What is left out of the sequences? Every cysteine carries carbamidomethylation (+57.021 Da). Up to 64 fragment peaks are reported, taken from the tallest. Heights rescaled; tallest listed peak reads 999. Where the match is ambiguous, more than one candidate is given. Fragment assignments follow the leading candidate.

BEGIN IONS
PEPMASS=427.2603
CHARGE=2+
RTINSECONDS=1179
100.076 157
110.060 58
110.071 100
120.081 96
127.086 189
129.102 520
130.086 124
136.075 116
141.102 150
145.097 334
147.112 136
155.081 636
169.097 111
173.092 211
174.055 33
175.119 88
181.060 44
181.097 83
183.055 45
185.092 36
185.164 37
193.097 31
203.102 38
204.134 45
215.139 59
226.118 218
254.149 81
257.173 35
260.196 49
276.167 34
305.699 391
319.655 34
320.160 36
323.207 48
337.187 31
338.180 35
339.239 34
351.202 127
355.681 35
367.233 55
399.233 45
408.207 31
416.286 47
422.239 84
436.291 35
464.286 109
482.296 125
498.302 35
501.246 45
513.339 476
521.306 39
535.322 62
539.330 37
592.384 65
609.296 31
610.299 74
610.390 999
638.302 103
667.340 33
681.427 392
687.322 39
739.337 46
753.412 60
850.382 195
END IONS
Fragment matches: y1+ +K = 147.112, y2+ +L = 260.196, y4+ +GV = 416.286, y5+ +P = 513.339, y5++ = 257.173, y6+ +P = 610.390, y6++ = 305.699, y7+ +A = 681.427, b2+ +AT = 173.092, y1-H2O+ = 129.102, y1-NH3+ = 130.086, b2-H2O+ = 155.081, b3-H2O+ = 226.118, a2+ = 145.097, int AP-CO = 141.102, int AP = 169.097, int PGV = 254.149, int PPGV = 351.202, int PGVL = 367.233, int PPGVL = 464.286
Matches:
  ATAPPGVLK, probability 0.99
PTMs: none
Formula: C39H68N10O11
Precursor error: -1.0 ppm
Bonds covered: 6 of 8
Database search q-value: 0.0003
Protein match: Ras-interacting protein 1 (RASIP1, Q5U651)
Residues: 141-149
Organism: Homo sapiens
Order not shown by the fragments: A1-T2, G6-V7

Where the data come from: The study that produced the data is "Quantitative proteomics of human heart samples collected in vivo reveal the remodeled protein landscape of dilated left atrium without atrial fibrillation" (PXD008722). This sample is of Homo sapiens origin. Recorded for this sample: material: right atrium biopsy; clinical group: mitral valve regurgitation; fraction: 3. The proteins underwent trypsin digestion. Mass spectrometer Q Exactive, fragmentation HCD.